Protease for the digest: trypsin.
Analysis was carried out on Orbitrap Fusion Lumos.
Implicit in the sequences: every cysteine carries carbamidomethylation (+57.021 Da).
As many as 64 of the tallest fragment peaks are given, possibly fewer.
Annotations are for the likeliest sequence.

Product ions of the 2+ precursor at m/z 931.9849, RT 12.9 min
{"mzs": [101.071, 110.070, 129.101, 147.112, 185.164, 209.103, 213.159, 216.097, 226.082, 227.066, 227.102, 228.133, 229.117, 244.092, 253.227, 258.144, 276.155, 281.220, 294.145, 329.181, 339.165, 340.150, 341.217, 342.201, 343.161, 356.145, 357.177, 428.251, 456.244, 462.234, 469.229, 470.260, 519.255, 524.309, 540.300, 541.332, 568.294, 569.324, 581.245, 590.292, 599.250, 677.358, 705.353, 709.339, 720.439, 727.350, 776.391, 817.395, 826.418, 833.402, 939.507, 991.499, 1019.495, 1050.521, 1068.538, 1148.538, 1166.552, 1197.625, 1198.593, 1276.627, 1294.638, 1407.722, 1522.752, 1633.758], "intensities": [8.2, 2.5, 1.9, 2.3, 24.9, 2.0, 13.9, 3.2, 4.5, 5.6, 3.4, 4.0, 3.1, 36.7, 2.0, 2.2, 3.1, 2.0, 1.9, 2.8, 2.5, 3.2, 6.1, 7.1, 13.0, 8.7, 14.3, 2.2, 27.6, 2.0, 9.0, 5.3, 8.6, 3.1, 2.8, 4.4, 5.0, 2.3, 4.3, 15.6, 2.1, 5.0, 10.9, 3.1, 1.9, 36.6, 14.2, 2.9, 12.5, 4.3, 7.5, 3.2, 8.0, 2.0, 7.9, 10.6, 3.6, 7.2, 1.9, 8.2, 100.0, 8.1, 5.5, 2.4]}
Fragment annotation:
- 147.11: y1
- 276.16: y2
- 462.23: y3
- 519.26: y4
- 590.29: y5
- 727.35: y6
- 826.42: y7
- 939.51: y8
- 1068.54: y9
- 1294.64: y11
- 1407.72: y12
- 1522.75: y13
- 213.16: b2
- 341.22: b3
- 456.24: b4
- 569.32: b5
- 129.10: y1-H2O
- 258.14: y2-H2O
- 709.34: y6-H2O
- 1276.63: y11-H2O
- 817.40: y14-NH3 2+
- 185.16: a2
- 428.25: a4
- 541.33: a5
- 209.10: internal-HA
- 216.10: internal-QD-CO
- 227.10: internal-PE
- 228.13: internal-VQ
- 229.12: internal-DL
- 244.09: internal-QD
- 342.20: internal-ELV
- 343.16: internal-VQD
- 356.15: internal-PEE
- 357.18: internal-QDL
- 469.23: internal-LPEE
- 568.29: internal-PEELV
- 705.35: internal-PEELVH
- 101.07: Q immonium
- 110.07: H immonium
Interpretation: LVQDLPEELVHAGWEK
How sure: secure
PTMs: none
Molecular formula: C85H131N21O26
Theoretical neutral mass: 1861.9574 Da
Intensity explained: 81%
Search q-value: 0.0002
Measured neutral mass: 1861.955 Da
Order taken from the database: L1-V2, P6-E7